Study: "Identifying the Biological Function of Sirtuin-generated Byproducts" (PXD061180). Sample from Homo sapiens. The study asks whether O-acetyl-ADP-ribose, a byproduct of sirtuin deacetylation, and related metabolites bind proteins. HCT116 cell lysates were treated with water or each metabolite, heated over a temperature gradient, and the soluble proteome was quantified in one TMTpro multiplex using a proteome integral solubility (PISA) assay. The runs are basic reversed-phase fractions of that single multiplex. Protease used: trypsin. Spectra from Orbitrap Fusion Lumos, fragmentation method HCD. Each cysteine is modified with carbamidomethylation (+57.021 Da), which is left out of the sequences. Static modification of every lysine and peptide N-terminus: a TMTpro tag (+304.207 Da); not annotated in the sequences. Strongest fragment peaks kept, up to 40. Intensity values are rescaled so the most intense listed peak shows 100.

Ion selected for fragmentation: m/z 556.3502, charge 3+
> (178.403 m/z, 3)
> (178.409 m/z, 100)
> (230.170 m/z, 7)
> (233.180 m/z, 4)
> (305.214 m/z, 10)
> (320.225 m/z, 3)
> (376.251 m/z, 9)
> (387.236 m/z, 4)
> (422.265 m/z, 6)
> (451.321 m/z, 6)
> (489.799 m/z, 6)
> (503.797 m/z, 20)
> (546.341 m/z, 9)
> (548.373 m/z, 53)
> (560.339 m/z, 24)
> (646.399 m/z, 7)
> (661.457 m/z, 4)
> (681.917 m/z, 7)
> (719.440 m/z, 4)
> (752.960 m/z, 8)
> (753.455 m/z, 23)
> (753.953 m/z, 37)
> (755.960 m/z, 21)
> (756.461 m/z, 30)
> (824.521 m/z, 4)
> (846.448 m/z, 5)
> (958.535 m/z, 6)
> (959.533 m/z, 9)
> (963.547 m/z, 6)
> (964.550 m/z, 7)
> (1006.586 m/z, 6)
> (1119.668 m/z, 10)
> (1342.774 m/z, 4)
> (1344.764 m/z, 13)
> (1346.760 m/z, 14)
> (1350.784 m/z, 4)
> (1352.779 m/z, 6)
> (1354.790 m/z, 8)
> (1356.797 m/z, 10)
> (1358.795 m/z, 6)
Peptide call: ILEGGPILPK with a sodium ion in place of a proton (+21.982 Da) (unlocalised) (prob. 0.40); else anything else (prob. 0.60)
Observed mass: 1666.029 Da
Peak labels: 305.214 tag ion, 451.321 y1+, 548.373 y2+, 661.457 y3+, 1006.586 b7+, 1119.668 b8+